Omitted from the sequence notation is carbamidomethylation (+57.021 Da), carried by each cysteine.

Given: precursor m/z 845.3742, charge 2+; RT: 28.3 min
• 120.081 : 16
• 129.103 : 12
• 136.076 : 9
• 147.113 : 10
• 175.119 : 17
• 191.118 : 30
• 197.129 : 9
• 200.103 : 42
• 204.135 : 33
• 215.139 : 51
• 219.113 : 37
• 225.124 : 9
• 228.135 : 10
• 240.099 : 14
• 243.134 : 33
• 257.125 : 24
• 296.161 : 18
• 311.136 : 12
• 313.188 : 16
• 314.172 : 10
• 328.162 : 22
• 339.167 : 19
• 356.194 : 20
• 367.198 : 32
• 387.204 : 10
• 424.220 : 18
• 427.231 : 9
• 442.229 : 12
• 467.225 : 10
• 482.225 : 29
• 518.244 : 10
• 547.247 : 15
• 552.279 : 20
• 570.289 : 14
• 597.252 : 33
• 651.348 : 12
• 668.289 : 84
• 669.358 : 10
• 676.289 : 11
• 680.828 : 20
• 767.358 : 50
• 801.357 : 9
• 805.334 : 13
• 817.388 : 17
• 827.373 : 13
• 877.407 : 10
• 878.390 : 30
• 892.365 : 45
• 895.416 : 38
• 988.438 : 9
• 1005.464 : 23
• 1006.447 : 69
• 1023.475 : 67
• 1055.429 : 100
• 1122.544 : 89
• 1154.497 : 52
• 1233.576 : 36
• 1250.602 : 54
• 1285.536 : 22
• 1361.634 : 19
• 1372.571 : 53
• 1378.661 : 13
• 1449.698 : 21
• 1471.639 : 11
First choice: AFVSMVYSEEGAEDR [very high]
Mods: none
Elemental formula: C72H108N18O27S
Precursor error: -0.8 ppm
Bonds covered: 10 of 14
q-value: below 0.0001
From protein: Structural maintenance of chromosomes protein 1A (SMC1A, Q14683)
Residues: 78-92
Organism: Homo sapiens
Precursor neutral mass: 1688.734 Da
Residues whose order the peaks leave open: A1-F2, G11-D14
Interpreted peaks:
m/z 175.119: y1
m/z 547.247: y5
m/z 676.289: y6
m/z 805.334: y7
m/z 892.365: y8
m/z 1055.429: y9
m/z 1154.497: y10
m/z 1285.536: y11
m/z 1372.571: y12
m/z 1471.639: y13
m/z 219.113: b2
m/z 387.204: b4-H2O
m/z 518.244: b5-H2O
m/z 191.118: a2
m/z 120.081: imm(F)
m/z 136.076: imm(Y)

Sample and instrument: Sampled organism(s): Homo sapiens. The protein sample was treated with trypsin for digestion. MS instrument: Orbitrap Exploris 480 | fragmentation: HCD.